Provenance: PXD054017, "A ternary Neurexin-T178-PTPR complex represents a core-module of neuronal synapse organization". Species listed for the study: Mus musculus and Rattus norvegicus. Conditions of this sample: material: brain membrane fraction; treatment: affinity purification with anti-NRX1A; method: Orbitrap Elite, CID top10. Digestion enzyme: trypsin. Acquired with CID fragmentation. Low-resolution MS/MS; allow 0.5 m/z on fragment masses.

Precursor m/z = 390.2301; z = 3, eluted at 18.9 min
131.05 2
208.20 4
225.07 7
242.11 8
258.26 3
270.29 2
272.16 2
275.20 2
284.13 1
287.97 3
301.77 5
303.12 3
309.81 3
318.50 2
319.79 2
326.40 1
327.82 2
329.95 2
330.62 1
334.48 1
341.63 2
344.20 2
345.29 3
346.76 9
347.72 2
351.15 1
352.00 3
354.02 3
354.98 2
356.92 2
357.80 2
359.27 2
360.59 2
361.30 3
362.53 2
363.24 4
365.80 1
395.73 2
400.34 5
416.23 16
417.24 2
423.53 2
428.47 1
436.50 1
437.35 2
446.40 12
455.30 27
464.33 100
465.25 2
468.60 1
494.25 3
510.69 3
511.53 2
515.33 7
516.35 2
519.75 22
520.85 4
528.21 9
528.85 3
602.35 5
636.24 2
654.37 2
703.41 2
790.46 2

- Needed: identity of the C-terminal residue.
  Lysine, i.e. K.

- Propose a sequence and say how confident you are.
  LQHSTSVLRK (confidence 99%)

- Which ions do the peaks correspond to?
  [(464.33, "y8++"), (455.30, "y8-H2O++"), (519.75, "y9-NH3++ or y9-H2O++"), (416.23, "y3+"), (346.76, "y9-H2O+++"), (528.21, "y9++"), (242.11, "b2+"), (225.07, "b2-NH3+"), (515.33, "y4+"), (301.77, "y5++"), (602.35, "y5+"), (303.12, "y2+"), (703.41, "y6+"), (636.24, "b6-H2O+"), (327.82, "b6++"), (417.24, "y3+ isotope"), (516.35, "y4+ isotope")]

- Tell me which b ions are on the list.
  b2 and b6.

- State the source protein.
  IQ motif and SEC7 domain-containing protein 1 (Iqsec1, Q8R0S2, Mus musculus), residues 83 to 92 (shared; other genes: 1).

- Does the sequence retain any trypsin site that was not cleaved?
  Cleavage was missed after R9, for a total of 1.